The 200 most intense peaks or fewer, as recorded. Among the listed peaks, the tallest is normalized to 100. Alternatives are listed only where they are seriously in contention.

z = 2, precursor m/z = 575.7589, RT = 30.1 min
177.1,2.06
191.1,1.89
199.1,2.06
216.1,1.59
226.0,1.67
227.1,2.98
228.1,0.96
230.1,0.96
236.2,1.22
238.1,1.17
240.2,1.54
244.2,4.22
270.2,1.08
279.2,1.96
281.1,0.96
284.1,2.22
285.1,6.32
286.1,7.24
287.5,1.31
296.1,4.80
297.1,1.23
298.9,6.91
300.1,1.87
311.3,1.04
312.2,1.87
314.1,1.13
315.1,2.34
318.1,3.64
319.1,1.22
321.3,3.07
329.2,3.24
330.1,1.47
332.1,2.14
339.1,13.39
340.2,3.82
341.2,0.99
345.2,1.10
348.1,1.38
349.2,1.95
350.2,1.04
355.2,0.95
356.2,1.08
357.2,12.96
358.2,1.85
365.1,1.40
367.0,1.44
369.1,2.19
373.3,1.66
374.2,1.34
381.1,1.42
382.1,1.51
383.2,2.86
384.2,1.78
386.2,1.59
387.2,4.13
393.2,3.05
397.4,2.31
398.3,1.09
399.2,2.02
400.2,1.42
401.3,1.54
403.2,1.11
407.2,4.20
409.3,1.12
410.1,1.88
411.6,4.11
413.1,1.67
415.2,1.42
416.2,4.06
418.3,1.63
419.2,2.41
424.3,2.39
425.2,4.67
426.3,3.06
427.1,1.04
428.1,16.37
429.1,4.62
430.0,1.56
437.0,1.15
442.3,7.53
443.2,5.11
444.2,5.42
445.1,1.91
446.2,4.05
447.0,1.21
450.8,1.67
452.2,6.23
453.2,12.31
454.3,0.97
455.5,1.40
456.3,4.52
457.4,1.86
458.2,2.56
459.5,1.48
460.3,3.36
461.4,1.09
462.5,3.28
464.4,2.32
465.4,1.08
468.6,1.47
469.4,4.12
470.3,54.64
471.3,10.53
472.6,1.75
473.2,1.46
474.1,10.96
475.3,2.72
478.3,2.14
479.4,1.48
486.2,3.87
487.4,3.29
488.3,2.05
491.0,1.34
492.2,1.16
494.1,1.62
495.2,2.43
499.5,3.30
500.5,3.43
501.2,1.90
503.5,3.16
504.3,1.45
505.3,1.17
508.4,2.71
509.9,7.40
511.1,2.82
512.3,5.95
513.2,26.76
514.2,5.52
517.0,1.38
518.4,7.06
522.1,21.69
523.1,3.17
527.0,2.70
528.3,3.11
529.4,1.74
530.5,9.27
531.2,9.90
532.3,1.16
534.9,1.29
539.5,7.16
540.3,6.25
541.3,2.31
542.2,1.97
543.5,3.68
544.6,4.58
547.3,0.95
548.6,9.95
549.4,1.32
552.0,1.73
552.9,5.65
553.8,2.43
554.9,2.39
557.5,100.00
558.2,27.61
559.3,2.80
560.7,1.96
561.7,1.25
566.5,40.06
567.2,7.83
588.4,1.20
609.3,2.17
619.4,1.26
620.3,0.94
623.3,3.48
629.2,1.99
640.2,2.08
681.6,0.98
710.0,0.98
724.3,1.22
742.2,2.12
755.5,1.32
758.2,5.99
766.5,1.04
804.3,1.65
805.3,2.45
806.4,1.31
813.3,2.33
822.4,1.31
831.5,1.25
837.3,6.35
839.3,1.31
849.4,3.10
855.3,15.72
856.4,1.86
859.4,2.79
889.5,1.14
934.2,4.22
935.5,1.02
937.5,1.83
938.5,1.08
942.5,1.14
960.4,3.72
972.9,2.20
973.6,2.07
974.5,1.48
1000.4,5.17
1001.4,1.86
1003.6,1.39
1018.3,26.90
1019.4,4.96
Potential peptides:
1) ETAPETETTTA, moderate
Precursor neutral mass: 1149.503 Da
Peak assignments: y4 393.2, y5 522.1, y6 623.3, y8 849.4, b4 399.2, b5 528.3, b7 758.2, b8 859.4, b9 960.4, b3-H2O 284.1, p-H2O^2 566.5, y5+i 523.1

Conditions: Conditions of this sample: organism: Bacillus subtilis; strain: 168 trp+; material: cells; extract: Arg-C digest; method: LTQ Orbitrap Elite, CID. Fragmentation: CID. Fragments were measured at unit resolution, so match them within 0.5 m/z.